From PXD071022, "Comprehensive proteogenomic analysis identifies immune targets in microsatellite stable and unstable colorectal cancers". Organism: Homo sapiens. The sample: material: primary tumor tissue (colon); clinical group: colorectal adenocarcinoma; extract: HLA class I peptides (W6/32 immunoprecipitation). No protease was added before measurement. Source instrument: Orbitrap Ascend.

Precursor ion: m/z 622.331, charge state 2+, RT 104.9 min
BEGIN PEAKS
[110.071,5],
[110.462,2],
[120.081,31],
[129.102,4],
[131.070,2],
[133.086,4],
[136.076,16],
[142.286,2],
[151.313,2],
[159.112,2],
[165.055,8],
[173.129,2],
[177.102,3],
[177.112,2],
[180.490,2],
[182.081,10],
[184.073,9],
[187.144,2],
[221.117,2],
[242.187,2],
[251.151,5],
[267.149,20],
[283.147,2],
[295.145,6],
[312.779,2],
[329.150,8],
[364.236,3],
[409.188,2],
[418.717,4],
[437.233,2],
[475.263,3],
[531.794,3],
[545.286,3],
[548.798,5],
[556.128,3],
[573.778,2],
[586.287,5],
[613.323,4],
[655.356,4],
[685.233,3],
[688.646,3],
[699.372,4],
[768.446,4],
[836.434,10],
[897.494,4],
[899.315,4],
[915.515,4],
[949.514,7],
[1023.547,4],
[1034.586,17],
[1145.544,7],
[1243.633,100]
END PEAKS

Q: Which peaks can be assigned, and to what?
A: 182.081: y1 +Y, 329.150: y2 +F, 586.287: y4 +KE, 699.372: y5 +L, 836.434: y6 +H, 418.717: y6++, 949.514: y7 +L, 475.263: y7++, 548.798: y8++ +F, 295.145: b2 +FF, 545.286: b4 +LH, 915.515: b7 +LKE, 531.794: b8++ +F, 897.494: b7-H2O, 267.149: a2, 613.323: precursor-H2O++, 242.187: int. LK, 251.151: int. LH, 364.236: int. LHL, 110.071: imm(H), 120.081: imm(F), 136.076: imm(Y)

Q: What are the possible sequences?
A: FFLHLKEFY
Est. probability: 0.99

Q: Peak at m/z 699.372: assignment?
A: Ion: y5. m/z: 699.372. Corresponds to the last 5 residues (LKEFY), charge 1+.